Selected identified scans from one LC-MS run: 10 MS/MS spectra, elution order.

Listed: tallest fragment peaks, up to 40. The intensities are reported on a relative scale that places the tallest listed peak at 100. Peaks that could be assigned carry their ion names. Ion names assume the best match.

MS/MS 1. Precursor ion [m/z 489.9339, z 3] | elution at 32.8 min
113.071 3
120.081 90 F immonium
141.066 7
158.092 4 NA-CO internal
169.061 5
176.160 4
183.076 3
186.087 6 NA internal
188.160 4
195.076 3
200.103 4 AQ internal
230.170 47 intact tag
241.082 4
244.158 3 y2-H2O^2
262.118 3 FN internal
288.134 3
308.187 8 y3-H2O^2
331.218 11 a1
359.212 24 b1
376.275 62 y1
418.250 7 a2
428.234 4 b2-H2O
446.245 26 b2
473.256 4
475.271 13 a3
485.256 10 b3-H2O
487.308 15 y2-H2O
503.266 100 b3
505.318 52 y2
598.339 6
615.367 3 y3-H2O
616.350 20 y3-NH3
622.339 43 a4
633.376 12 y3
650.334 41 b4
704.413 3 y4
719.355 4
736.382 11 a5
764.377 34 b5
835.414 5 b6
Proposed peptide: (tmt)-ESGFNAQEK(tmt)
Conf.: high
Alternative assignments: none
Calculated mass: 1466.7771 Da | Protein: Late embryogenesis abundant protein ECP63-like domain-containing protein (KIW84_031478, A0A9D4XRX4) | Neutral mass: 1466.780 Da | Residues whose order the peaks leave open: none

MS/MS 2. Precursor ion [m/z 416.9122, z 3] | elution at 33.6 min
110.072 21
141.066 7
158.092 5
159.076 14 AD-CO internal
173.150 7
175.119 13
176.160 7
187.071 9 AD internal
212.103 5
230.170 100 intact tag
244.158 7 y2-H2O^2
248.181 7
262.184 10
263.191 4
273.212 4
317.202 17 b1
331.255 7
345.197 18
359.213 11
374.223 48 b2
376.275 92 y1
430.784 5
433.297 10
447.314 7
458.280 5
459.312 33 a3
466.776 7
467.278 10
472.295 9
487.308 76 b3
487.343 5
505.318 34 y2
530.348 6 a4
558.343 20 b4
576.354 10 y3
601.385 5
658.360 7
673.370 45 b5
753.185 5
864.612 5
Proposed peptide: (tmt)-SGLADAEK(tmt)
Conf.: high
Alternative assignments: none
Calculated mass: 1247.7127 Da | Protein: Hsp70-Hsp90 organizing protein 2 (KIW84_025240, A0A9D4YIN8) | Neutral mass: 1247.715 Da | Residues whose order the peaks leave open: none

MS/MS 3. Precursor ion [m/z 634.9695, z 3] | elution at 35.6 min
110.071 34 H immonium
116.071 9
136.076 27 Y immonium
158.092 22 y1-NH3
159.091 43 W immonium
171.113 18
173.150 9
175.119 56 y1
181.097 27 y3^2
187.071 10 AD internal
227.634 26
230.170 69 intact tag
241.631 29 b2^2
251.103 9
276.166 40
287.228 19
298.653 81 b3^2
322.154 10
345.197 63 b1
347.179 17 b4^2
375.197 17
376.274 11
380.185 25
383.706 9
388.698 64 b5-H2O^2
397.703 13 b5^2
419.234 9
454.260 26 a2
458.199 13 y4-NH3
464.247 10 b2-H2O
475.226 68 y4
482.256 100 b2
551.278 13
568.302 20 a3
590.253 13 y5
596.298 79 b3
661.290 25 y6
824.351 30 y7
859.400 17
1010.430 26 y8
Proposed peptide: (tmt)-DHNPTVWYADNGER
Conf.: high
Alternative assignments: none
Calculated mass: 1901.8859 Da | Neutral mass: 1901.887 Da | Residues whose order the peaks leave open: G12-E13

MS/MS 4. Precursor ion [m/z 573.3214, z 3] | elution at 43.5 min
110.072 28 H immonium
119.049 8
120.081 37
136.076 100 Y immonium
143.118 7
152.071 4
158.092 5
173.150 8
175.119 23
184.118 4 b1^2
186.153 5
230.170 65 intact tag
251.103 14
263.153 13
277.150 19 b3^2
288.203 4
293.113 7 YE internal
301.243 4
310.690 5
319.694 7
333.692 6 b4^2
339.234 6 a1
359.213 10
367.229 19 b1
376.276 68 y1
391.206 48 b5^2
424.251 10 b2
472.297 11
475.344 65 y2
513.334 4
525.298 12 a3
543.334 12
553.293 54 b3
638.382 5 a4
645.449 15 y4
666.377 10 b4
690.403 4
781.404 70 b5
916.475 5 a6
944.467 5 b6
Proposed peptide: (tmt)-HGEIDYEAVVK(tmt)
Conf.: high
Alternative assignments: none
Calculated mass: 1716.9452 Da | Neutral mass: 1716.942 Da | Residues whose order the peaks leave open: A8-V9

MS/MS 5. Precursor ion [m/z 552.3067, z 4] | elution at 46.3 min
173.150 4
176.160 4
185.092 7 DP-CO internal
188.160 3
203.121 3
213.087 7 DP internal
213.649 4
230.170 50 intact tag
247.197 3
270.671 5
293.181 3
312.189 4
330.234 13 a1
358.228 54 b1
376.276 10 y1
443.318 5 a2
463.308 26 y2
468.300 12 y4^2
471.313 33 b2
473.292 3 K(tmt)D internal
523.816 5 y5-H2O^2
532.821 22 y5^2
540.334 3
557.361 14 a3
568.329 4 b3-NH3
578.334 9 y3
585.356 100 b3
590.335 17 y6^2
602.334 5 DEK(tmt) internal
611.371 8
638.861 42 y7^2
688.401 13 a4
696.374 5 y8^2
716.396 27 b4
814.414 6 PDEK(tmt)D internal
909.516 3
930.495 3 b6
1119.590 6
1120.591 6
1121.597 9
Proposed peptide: (tmt)-QLNMVDPDEK(tmt)DSK(tmt)
Conf.: high
Alternative assignments: none
Calculated mass: 2205.1920 Da | Protein: thioredoxin-dependent peroxiredoxin (KIW84_072235, A0A9D4ZWX1) | Neutral mass: 2205.198 Da | Residues whose order the peaks leave open: none

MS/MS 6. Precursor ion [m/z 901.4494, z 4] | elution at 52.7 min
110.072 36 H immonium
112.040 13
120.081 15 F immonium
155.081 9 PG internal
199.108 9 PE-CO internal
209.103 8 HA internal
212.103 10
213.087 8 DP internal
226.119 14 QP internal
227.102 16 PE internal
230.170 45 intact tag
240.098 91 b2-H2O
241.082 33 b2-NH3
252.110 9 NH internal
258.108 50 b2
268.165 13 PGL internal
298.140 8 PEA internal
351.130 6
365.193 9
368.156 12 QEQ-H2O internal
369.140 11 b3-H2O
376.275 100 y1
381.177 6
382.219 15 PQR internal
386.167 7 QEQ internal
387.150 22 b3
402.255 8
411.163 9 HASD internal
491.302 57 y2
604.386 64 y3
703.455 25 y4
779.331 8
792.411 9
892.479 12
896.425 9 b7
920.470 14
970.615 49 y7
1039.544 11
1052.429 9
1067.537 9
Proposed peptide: (ac)-SQEQPQRPQANQFPEATENHASDPGLVLDK(tmt)
Conf.: fairly high
Alternative assignments: none
Calculated mass: 3601.7600 Da | Protein: SMP domain-containing protein (KIW84_061671, A0A9D4W4V1) | Neutral mass: 3601.768 Da | Residues whose order the peaks leave open: S1-Q2, Q4-R7, P8-D23, P24-L26

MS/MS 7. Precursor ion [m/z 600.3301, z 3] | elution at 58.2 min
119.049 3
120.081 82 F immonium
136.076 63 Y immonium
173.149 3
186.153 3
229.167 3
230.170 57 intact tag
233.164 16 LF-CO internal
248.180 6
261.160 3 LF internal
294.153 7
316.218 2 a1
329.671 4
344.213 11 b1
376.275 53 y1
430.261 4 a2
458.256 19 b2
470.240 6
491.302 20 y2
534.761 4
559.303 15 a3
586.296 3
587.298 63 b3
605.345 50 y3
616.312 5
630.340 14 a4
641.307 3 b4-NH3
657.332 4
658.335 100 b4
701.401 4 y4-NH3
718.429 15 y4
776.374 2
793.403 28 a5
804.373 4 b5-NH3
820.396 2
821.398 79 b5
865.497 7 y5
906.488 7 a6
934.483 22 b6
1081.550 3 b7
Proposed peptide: (tmt)-NNEAYLFINDK(tmt)
Conf.: high
Alternative assignments: none
Calculated mass: 1797.9667 Da | Neutral mass: 1797.968 Da | Residues whose order the peaks leave open: none

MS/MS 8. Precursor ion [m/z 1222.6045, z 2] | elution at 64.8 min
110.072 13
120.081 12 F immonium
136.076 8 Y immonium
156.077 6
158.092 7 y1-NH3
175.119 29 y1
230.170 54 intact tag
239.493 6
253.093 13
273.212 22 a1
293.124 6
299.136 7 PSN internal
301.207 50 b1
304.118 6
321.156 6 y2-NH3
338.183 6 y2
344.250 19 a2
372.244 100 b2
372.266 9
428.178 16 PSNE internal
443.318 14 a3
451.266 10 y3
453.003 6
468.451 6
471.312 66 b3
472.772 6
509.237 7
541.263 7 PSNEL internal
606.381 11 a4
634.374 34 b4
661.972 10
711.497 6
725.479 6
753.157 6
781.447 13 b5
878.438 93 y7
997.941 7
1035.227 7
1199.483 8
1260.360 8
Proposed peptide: (tmt)-AAVYFQQAVDEDPSNELYR
Conf.: high
Alternative assignments: none
Calculated mass: 2443.1859 Da | Neutral mass: 2443.194 Da | Residues whose order the peaks leave open: Q6-D12, P13-E16

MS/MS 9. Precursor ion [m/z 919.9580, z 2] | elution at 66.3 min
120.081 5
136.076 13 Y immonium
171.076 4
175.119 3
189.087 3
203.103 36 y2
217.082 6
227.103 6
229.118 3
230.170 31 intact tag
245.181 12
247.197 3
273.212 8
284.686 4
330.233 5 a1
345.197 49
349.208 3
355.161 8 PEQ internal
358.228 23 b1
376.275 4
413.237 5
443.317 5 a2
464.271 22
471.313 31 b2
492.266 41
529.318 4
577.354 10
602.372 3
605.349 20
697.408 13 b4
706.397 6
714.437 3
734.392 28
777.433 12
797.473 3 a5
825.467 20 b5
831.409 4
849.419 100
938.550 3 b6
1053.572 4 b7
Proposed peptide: (tmt)-QLPEQIDTSTYMPS
Conf.: high
Alternative assignments: none
Calculated mass: 1837.8971 Da | Neutral mass: 1837.901 Da | Residues whose order the peaks leave open: P3-E4, T8-M12, P13-S14

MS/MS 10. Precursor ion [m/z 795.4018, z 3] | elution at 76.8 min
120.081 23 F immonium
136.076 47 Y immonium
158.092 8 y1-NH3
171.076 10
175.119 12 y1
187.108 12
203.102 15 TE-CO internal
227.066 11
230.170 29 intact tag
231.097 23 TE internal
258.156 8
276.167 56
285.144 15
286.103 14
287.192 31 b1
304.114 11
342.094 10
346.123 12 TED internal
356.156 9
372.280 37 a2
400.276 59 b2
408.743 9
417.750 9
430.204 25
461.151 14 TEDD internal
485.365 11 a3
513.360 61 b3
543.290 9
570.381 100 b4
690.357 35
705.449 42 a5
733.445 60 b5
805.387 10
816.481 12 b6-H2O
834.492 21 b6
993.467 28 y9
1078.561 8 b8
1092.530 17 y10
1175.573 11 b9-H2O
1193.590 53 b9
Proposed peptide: (tmt)-GILGYTEDDVVPTDFVGDSR
Conf.: high
Alternative assignments: none
Calculated mass: 2383.1746 Da | Protein: glyceraldehyde-3-phosphate dehydrogenase (phosphorylating) (KIW84_051744, A0A9D4WPY4) | Neutral mass: 2383.184 Da | Residues whose order the peaks leave open: E7-D8, P12-S19

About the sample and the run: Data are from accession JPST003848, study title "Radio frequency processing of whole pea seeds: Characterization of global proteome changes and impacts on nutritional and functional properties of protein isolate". The specimen is from Lathyrus oleraceus subsp. oleraceus. Sample conditions: material: seed protein isolate. Proteolysis was carried out with trypsin. Instrument used: Q Exactive. Fragmentation used: HCD.